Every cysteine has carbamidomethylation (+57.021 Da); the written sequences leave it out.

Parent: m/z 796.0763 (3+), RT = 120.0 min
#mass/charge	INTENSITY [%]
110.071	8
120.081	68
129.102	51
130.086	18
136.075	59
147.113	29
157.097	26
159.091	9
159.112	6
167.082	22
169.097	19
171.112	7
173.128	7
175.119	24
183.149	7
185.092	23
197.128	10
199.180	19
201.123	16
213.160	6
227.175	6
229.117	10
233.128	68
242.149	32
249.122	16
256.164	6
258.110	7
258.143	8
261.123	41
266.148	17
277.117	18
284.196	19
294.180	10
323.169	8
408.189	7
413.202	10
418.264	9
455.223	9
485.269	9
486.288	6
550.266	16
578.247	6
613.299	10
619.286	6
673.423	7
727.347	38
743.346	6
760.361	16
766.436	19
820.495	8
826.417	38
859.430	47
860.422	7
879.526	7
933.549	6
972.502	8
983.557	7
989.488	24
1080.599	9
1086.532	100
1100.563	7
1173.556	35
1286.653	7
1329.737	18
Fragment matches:
  175.12 y1
  613.30 y4
  727.35 y5
  826.42 y6
  989.49 y7
  1086.53 y8
  1173.56 y9
  1286.65 y10
  760.36 b8
  859.43 b9
  972.50 b10
  1100.56 b11
  743.35 b8-NH3
  157.10 internal SP-CO
  167.08 internal SP-H2O
  171.11 internal AV
  173.13 internal LS-CO
  185.09 internal SP
  201.12 internal LS
  213.16 internal VL
  233.13 internal PY-CO
  242.15 internal LQ
  258.14 internal SAV
  261.12 internal PY
  284.20 internal AVL
  455.22 internal PGSVN
  120.08 immonium F
  136.08 immonium Y
Proposed sequence: FPGSVNSAVLQLSPYVNYQFR, 99%
Mods: none
Elemental formula: C111H164N28O31
Calculated mass: 2385.2117 Da
Intensity explained: 64%
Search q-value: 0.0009

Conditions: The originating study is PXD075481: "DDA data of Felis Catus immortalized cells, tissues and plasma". The sample under study is from Felis catus. Sample conditions: material: brain tissue; health: healthy. Proteins were cut into peptides with trypsin. Run on Q Exactive HF, fragmented with HCD.